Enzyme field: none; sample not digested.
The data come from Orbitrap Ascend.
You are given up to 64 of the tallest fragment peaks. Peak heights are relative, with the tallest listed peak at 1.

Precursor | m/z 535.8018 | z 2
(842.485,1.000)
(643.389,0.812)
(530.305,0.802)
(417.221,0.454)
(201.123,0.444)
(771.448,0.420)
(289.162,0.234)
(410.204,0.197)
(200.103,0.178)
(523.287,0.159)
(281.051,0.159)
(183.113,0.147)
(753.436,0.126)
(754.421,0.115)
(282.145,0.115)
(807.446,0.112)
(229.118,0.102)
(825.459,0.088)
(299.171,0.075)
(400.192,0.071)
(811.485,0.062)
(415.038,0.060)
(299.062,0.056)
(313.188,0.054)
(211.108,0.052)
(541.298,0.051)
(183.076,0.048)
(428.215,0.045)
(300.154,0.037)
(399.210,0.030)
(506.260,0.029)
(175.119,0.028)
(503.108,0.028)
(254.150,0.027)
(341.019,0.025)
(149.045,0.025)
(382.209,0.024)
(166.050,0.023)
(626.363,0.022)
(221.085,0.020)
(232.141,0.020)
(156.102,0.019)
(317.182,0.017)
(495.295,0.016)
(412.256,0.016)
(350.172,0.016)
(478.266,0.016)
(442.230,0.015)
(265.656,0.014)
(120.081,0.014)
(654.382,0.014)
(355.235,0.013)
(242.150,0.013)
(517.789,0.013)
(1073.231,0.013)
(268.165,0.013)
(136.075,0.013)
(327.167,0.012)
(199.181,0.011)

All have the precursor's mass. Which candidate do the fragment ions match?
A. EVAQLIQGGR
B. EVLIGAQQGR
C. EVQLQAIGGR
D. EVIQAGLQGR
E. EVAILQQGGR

The peptide is EVAQLIQGGR (A). b and y ions matched: 14 for A, 4 for B, 5 for C, 7 for D and 9 for E.

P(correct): 0.99
Matched peaks: y1 (175.119), int AQ (200.103), a2 (201.123), b2-18 (211.108), b2 (229.118), y2 (232.141), int QL (242.150), y5^2 (265.656), b3-18 (282.145), y3 (289.162), int VAQ (299.171), b3 (300.154), int AQL (313.188), int QLI (355.235), y4-18 (399.210), y4-17 (400.192), b4-18 (410.204), int VAQL (412.256), y4 (417.221), b4 (428.215), b5-18 (523.287), y5 (530.305), b5 (541.298), y6-17 (626.363), y6 (643.389), b6 (654.382), y7-17 (754.421), y7 (771.448), y8-17 (825.459), y8 (842.485)